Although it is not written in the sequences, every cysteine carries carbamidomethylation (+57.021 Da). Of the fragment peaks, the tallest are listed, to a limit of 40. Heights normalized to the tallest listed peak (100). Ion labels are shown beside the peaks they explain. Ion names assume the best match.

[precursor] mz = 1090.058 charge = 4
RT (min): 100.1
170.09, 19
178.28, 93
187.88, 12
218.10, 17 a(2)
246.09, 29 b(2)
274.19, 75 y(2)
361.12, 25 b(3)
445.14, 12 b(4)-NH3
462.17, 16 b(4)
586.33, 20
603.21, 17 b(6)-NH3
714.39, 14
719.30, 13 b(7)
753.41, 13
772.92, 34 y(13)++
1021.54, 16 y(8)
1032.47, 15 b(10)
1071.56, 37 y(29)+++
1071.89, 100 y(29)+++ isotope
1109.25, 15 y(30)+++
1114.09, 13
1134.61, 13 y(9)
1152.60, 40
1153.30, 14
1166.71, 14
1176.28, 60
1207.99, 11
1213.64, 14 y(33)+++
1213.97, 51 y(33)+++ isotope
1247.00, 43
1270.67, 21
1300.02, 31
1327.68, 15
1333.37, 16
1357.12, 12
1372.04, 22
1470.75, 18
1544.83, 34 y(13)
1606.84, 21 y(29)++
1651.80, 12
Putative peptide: NMDTSAVLAEIPAGPGREPVQTLYSQSPALELDKFLEDVR
P(correct): 0.90
Theoretical neutral mass: 4356.1948 Da; Explained intensity: 52%; Cleavages seen: 10 of 39; Protein's organism: Homo sapiens; Precursor neutral mass: 4356.203 Da; Order taken from the database: N1-M2, S5-V7, L8-E10, P12-S27, P28-E31, D33-D38, V39-R40

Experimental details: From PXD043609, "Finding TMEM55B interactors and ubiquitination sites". Species of origin: Homo sapiens. Experimental condition: strain: U2OS; material: cells; genotype: overexpression of TMEM55B-GFP; extract: GFP immunoprecipitation, gel bands. Protease used: trypsin. The peptide ions were fragmented by HCD; the mass spectrometer was Orbitrap Fusion Lumos.